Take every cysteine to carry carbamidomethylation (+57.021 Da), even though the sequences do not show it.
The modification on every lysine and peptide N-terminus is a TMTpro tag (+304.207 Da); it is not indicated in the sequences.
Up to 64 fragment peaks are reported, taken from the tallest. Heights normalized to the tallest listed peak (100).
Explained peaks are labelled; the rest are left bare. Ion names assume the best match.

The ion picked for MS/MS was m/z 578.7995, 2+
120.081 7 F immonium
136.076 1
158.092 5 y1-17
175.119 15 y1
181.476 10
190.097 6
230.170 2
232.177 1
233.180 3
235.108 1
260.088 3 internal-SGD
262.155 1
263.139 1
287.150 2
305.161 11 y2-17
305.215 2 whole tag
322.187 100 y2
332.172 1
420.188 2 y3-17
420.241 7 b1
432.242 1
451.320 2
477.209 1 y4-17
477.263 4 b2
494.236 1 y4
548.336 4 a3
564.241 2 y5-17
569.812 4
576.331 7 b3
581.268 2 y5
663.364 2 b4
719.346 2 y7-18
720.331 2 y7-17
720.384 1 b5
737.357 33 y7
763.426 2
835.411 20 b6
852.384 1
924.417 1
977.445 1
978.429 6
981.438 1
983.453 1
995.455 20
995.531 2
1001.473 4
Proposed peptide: DGVSGDFR (prob. 99%)
Chemical formula: C43[13C]7H78N12[15N]2O17; Theoretical neutral mass: 1155.5845 Da; Precursor mass error: -0.0 ppm; Share of listed intensity explained: 75%; Backbone bonds with an ion: 7 of 7; Source protein: Ribosyldihydronicotinamide dehydrogenase [quinone] (Nqo2, Q9JI75); Residues: 159-166; Protein's organism: Mus musculus; Stretches of unproven order: none

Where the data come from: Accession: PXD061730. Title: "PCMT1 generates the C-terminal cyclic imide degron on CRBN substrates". The study covers Homo sapiens and Mus musculus. The sample: run type: fraction series; material: hippocampus; tmt channels: wild type and Crbn knockout mice (4 each); fraction: 10. The protease used was trypsin. Instrument: Orbitrap Eclipse (fragmentation by HCD).